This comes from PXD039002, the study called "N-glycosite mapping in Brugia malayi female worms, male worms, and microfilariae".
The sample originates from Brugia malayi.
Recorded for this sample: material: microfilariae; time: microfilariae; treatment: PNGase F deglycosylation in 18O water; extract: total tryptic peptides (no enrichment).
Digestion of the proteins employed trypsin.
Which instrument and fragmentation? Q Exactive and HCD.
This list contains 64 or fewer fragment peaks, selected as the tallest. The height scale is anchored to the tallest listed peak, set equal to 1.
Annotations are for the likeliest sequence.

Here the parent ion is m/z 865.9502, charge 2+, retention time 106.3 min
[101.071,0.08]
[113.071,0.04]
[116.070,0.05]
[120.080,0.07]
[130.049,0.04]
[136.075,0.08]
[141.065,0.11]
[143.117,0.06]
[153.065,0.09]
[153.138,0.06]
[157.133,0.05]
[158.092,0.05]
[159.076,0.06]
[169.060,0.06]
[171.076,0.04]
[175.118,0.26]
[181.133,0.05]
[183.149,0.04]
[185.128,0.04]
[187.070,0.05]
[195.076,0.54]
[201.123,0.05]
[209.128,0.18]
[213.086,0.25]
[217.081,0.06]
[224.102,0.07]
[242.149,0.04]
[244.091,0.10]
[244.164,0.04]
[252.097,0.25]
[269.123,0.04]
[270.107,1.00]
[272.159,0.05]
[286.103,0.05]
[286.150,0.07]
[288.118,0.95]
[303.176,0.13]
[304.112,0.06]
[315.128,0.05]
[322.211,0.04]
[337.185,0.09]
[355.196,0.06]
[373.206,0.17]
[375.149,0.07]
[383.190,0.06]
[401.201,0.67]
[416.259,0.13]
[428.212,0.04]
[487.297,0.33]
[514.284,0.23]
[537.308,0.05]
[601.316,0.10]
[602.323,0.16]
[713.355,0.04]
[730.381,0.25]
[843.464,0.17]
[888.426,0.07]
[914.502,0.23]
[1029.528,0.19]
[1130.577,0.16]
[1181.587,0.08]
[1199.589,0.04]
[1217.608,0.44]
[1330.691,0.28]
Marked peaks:
175.118  y1+ +R
303.176  y2+ +Q
416.259  y3+ +L
487.297  y4+ +A
602.323  y5+ +D
730.381  y6+ +Q
843.464  y7+ +I
914.502  y8+ +A
1029.528  y9+ +D
1130.577  y10+ +T
1217.608  y11+ +S
1330.691  y12+ +I
130.049  b1+ +(ac)-S
288.118  b3+ +TG
401.201  b4+ +I
514.284  b5+ +I
601.316  b6+ +S
888.426  b9+ +TDA
158.092  y1-NH3+
286.150  y2-NH3+
713.355  y6-NH3+
1199.589  y11-H2O+
213.086  b2-H2O+
270.107  b3-H2O+
383.190  b4-H2O+
373.206  a4+
141.065  internal TG-H2O
157.133  internal AI-CO
159.076  internal TG
185.128  internal AI
187.070  internal DA
201.123  internal IS
217.081  internal TD
242.149  internal IQ
244.091  internal QD
272.159  internal TGI
286.103  internal STD-H2O
304.112  internal STD
315.128  internal QDA
375.149  internal STDA
428.212  internal DAIQ
101.071  immonium Q
Match: (ac)-STGIISTDAIQDALQR
Probability: 0.99
Modified residues: acetylation on the N-terminus
Calculated monoisotopic mass: 1729.8846 Da
Observed mass: 1729.886 Da
Stretches of unproven order: T2-G3